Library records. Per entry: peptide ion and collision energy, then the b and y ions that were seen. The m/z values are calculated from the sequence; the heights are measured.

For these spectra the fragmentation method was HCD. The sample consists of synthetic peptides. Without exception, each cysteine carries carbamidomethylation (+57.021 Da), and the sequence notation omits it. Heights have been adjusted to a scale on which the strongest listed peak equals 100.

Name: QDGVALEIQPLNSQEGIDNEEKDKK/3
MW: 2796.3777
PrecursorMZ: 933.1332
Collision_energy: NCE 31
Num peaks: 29
147.113 17 y1
244.093 31 b2
275.208 32 y2
301.114 35 b3
390.235 10 y3
400.183 22 b4
471.220 12 b5
518.330 11 y4
584.304 5 b6
647.372 9 y5
713.346 7 b7
760.365 8 y13^2
776.415 6 y6
817.387 15 y14^2
826.430 7 b8
890.458 25 y7
922.455 100 y16^2
986.485 12 y17^2
1005.485 12 y8
1043.027 24 y18^2
1107.548 26 y19^2
1164.090 17 y20^2
1175.590 20 y10
1199.608 29 y21^2
1277.653 7 y23^2
1304.633 11 y11
1519.724 10 y13
1633.766 8 y14
1843.903 12 y16

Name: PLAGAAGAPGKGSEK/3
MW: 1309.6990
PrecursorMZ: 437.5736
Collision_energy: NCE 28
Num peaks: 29
147.113 13 y1
211.144 32 b2
274.656 1 y5^2
276.155 2 y2
282.181 11 b3
303.166 1 y6^2
339.203 7 b4
351.693 82 y7^2
363.187 2 y3
387.211 4 y8^2
410.240 13 b5
415.722 8 y9^2
420.209 12 y4
451.241 22 y10^2
481.277 7 b6
486.759 9 y11^2
515.270 28 y12^2
538.298 28 b7
548.304 5 y5
550.788 72 y13^2
582.804 1 b14^2
605.325 17 y6
607.330 24 y14^2
609.336 9 b8
702.378 100 y7
773.415 9 y8
830.437 30 y9
901.474 13 y10
1029.532 5 y12

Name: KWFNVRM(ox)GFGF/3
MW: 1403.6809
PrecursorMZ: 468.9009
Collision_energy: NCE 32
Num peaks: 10
166.086 100 y1
223.108 37 y2
315.182 5 b2
416.235 6 b6^2
462.250 2 b3
518.263 17 b8^2
576.293 2 b4
591.797 5 b9^2
620.308 8 b10^2
675.361 3 b5

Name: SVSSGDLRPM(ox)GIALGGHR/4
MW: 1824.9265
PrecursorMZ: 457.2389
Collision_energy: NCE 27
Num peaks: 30
175.119 6 y1
185.103 1 y3^2
187.108 38 b2
213.614 4 y4^2
270.156 11 y5^2
274.140 4 b3
305.675 7 y6^2
312.178 1 y2
362.217 1 y7^2
369.199 7 y3
390.727 1 y8^2
426.221 56 y4
431.912 3 y12^3
464.245 1 y9^2
489.261 1 y14^3
512.771 7 y10^2
518.272 8 y15^3
539.305 26 y5
547.283 9 y16^3
551.279 5 b17^3
590.822 13 y11^2
610.342 40 y6
647.364 50 y12^2
704.878 16 y13^2
723.426 1 y7
733.388 100 y14^2
776.904 22 y15^2
780.448 4 y8
927.483 3 y9
1024.536 1 y10

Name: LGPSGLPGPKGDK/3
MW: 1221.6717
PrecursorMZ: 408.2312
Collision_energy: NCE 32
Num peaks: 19
147.113 21 y1
171.113 13 b2
272.658 4 y5^2
319.161 4 y3
349.695 46 y7^2
355.198 10 b4
412.219 6 b5
434.748 3 y9^2
447.256 2 y4
478.264 24 y10^2
481.277 3 b11^2
526.790 8 y11^2
544.309 10 y5
555.301 6 y12^2
601.330 12 y6
622.356 3 b7
698.383 100 y7
868.489 8 y9
955.521 11 y10

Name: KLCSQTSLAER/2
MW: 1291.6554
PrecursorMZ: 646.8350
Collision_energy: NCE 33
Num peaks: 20
175.119 26 y1
242.186 18 b2
304.162 5 y2
375.199 11 y3
402.217 11 b3
488.283 7 y4
489.249 2 b4
526.245 8 y9^2
575.315 18 y5
582.788 2 y10^2
617.308 3 b5
676.362 29 y6
718.355 2 b6
804.421 16 y7
891.453 50 y8
918.471 2 b8
989.508 2 b9
1051.484 100 y9
1118.551 3 b10
1164.568 45 y10

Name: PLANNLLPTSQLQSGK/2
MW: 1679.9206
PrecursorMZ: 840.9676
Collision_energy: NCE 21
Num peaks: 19
147.113 4 y1
204.134 4 y2
211.144 8 b2
282.181 8 b3
291.166 10 y3
396.224 10 b4
419.225 7 y4
510.267 5 b5
532.309 5 y5
623.351 18 b6
660.367 2 y6
736.435 40 b7
747.400 3 y7
945.500 100 y9
1058.584 26 y10
1171.668 5 y11
1285.711 3 y12
1399.754 4 y13
1470.791 3 y14

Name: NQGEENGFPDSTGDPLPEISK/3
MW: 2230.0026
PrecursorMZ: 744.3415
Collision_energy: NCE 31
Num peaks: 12
147.113 17 y1
234.145 25 y2
243.109 46 b2
347.229 11 y3
392.234 13 y7^2
429.173 12 b4
573.324 86 y5
686.408 8 y6
729.280 19 b7
783.461 100 y7
876.348 9 b8
1355.669 9 y13

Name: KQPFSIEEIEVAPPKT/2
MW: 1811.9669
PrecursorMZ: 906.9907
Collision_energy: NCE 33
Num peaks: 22
120.066 1 y1
248.160 5 y2
257.161 10 b2
345.213 13 y3
354.214 1 b3
442.266 100 y4
513.303 11 y5
601.309 2 b10^2
612.372 3 y6
741.414 4 y7
778.914 2 y14^2
830.441 1 b7
854.498 2 y8
959.483 4 b8
983.541 3 y9
1072.567 1 b9
1112.583 5 y10
1201.610 3 b10
1225.667 3 y11
1312.699 4 y12
1371.715 2 b12
1556.821 3 y14